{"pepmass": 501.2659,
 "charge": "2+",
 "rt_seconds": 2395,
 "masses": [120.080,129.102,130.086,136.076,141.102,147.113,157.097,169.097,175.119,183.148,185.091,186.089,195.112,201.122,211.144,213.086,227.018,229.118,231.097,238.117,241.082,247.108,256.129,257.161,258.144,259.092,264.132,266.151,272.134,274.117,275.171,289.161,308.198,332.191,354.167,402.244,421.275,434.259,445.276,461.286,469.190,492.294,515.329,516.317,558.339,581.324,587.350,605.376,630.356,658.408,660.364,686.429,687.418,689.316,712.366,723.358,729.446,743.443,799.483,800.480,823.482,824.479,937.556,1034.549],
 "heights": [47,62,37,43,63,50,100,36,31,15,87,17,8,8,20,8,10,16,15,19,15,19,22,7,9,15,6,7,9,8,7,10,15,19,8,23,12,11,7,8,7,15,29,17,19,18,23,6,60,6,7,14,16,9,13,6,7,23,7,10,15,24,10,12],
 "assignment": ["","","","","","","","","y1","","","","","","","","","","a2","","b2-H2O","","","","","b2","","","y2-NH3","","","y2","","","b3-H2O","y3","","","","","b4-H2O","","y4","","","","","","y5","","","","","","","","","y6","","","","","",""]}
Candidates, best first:
1) EEIDLLNR | firm
Modified residues: none; Bond coverage: 6 of 7; Source protein: PRKC apoptosis WT1 regulator protein (PAWR, Q96IZ0); Residues: 305-312; Precursor neutral mass: 1000.517 Da; Order not shown by the fragments: none

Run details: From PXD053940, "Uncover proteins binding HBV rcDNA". Sample origin: Homo sapiens. Sample conditions: strain: HepG2-NTCP-K7; material: cell extract; time: 5 min; extract: streptavidin bead pull-down, urea elution. The proteins had been digested by trypsin. Run on Orbitrap Exploris 480, fragmented with HCD.